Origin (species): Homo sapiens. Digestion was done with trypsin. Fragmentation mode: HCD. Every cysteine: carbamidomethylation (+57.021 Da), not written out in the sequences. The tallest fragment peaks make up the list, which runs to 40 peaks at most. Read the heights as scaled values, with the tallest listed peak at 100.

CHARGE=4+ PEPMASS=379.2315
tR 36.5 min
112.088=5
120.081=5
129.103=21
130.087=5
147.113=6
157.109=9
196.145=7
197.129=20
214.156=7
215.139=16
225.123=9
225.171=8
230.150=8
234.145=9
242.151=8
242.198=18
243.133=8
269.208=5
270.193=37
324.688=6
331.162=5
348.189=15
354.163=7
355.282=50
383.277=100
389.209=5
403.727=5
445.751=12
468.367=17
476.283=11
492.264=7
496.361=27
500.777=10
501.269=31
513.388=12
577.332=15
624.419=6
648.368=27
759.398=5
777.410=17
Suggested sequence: RLLLQLEATKNSK
Confidence: 99%
Modified residues: none
Elemental formula: C66H120N20O20
Mass error: -1.2 ppm
Matched intensity: 86%
Bond coverage: 11 of 12
From protein: Dynactin subunit 2 (DCTN2, Q13561)
Species: Homo sapiens
Measured neutral mass: 1512.897 Da
What each peak is: 112.088: imm R-NH3, 129.103: y1-H2O, 130.087: y1-NH3, 147.113: y1, 214.156: internal LQ-CO, 215.139: internal LE-CO, 225.123: internal LE-H2O, 230.150: internal TK, 234.145: y2, 242.151: internal LQ, 242.198: a2, 243.133: internal LE, 270.193: b2, 324.688: y6++, 331.162: y3-NH3, 348.189: y3, 355.282: a3, 383.277: b3, 389.209: y7++, 445.751: y8++, 468.367: a4, 476.283: y4, 496.361: b4, 500.777: y9-H2O++, 501.269: y9-NH3++, 577.332: y5, 624.419: b5, 648.368: y6, 759.398: y7-H2O, 777.410: y7